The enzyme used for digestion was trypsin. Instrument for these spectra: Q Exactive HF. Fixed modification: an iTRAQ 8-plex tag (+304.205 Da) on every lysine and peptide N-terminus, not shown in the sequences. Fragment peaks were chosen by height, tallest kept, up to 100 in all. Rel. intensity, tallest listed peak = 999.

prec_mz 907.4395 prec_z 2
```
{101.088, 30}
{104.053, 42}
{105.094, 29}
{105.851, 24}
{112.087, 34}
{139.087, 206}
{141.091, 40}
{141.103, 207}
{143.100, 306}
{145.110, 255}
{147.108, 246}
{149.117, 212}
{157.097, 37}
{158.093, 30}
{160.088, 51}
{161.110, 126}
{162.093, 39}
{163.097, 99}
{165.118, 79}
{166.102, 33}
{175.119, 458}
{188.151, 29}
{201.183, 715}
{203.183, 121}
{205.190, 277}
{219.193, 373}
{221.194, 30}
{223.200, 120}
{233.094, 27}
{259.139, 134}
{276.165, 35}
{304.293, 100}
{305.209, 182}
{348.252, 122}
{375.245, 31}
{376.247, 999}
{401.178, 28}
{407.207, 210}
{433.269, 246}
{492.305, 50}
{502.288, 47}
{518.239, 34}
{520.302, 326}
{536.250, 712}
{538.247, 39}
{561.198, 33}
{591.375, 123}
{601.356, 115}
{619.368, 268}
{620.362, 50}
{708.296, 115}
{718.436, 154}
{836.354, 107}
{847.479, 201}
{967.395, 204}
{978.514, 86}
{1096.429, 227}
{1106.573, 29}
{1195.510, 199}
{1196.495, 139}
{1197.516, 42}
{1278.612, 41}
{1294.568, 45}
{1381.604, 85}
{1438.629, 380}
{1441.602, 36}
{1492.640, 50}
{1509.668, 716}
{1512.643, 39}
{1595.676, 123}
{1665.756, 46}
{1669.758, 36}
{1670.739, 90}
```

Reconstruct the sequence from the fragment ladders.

The precursor is at m/z 907.4395, its charge is 2+, and its neutral mass is 1812.864 Da.

y series, reading in from the C-terminus, initial value water plus a proton (19.018):
y1 175.119: +156.101 = R
y2 276.165: +101.046 = T
y3 407.207: +131.042 = M
y4 536.250: +129.043 = E
y6 708.296: +172.046 = tentatively D + G, order unknown
y7 836.354: +128.058 = Q
y8 967.395: +131.041 = M
y9 1096.429: +129.034 = E
y10 1195.510: +99.081 = V
y11 1294.568: +99.058 = V
y12 1381.604: +87.036 = S
y13 1438.629: +57.025 = G
Last y ion to MH+: 375.24 = A with the terminal +304.21

The b series goes from the N-terminus, and its starting value is a proton (1.007):
b1 376.247: +375.240 = A with the terminal +304.21
b2 433.269: +57.022 = G
b3 520.302: +87.033 = S
b4 619.368: +99.066 = V
b5 718.436: +99.068 = V
b6 847.479: +129.043 = E
b7 978.514: +131.035 = M
b8 1106.573: +128.059 = Q
b10 1278.612: +172.039 = tentatively D + G, order unknown

So far the sequence reads AGSVVEMQ[172.039]EMTR, with masses in place of the unread parts.

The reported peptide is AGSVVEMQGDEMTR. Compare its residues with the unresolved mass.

- GD: calculated 172.048, observed 172.039
The whole peptide comes to 1812.865 Da, against 1812.864 measured.

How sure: very strong, 99%
Fragment matches:
| m/z | ion |
|---|---|
| 376.247 | b1 |
| 536.250 | y4 |
| 175.119 | y1 |
| 1438.629 | y13 |
| 520.302 | b3 |
| 619.368 | b4 |
| 433.269 | b2 |
| 1096.429 | y9 |
| 407.207 | y3 |
| 967.395 | y8 |
| 847.479 | b6 |
| 1195.510 | y10 |
| 305.209 | intact tag |
| 718.436 | b5 |
| 259.139 | y2-NH3 |
| 591.375 | a4 |
| 348.252 | a1 |
| 708.296 | y6 |
| 601.356 | b4-H2O |
| 836.354 | y7 |
| 978.514 | b7 |
| 1381.604 | y12 |
| 492.305 | a3 |
| 502.288 | b3-H2O |
| 1294.568 | y11 |
| 104.053 | imm(M) |
| 1278.612 | b10 |
| 276.165 | y2 |
| 112.087 | imm(R-NH3) |
| 518.239 | y4-H2O |
| 158.093 | y1-NH3 |
| 1106.573 | b8 |
| 233.094 | MT internal |